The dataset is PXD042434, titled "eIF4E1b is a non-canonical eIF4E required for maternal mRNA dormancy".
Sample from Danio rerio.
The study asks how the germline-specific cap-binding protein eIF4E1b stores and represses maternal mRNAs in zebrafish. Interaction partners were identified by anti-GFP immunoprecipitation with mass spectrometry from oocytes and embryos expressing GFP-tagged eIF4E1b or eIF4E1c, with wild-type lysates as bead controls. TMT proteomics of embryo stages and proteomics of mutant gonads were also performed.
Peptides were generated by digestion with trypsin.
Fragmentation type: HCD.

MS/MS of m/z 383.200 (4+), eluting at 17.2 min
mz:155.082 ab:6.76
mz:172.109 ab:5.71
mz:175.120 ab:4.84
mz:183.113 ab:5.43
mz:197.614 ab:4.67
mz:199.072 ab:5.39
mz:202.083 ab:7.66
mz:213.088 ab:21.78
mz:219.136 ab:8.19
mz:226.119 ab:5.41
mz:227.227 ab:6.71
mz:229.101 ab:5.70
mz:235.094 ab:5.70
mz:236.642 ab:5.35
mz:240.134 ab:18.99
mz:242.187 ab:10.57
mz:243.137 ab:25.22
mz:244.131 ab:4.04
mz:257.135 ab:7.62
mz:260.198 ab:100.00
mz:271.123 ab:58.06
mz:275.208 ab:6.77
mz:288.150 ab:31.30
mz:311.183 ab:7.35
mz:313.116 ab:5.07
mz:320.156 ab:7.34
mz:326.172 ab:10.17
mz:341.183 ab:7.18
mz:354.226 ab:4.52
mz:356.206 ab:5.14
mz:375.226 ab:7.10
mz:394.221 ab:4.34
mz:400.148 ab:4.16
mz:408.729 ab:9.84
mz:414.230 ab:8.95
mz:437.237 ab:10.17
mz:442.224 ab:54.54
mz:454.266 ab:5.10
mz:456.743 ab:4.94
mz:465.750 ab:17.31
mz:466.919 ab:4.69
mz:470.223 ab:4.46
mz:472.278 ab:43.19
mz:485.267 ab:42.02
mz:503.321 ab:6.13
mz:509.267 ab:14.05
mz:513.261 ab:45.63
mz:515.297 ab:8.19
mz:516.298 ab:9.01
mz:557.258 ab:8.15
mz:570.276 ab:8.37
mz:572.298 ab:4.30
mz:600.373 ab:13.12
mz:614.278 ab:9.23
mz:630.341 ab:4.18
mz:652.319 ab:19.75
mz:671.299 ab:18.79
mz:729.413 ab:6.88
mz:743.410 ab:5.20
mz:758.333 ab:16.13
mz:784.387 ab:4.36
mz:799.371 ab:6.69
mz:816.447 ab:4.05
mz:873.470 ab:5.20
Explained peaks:
y2+ 260.198
b2-NH3+ 271.123
b4+ 442.224
b5+ 513.261
y4+ 472.278
a5+ 485.267
b2+ 288.150
internal-PD 213.088
y9++ 465.750
y10++ 509.267
y5+ 600.373
y2-H2O+ 242.187
internal-PDL 326.172
y8++ 437.237
y7++ 408.729
a4+ 414.230
internal-SGG 202.083
b5++ 257.135
internal-RPG 311.183
b7-H2O++ 320.156
internal-KPD 341.183
y3+ 375.226
y6+ 729.413
internal-PG 155.082
internal-PGA 226.119
y4++ 236.642
y8+ 873.470
y6-H2O++ 356.206
y4-H2O+ 454.266
y9-H2O++ 456.743
y14+++ 466.919
internal-EKPD 470.223
y7+ 816.447
Possible sequences: {"MRPGASGGSEKPDLK": 0.99}
PTMs: none
Molecular formula: C63H108N20O22S
Theoretical neutral mass: 1528.7668 Da
Matched intensity: 70%
Backbone bonds with an ion: 12 of 14
Protein: RAB1B, member RAS oncogene family b (rab1bb, Q4V984)
Organism: Danio rerio
Residues whose order the peaks leave open: P3-G4, L14-K15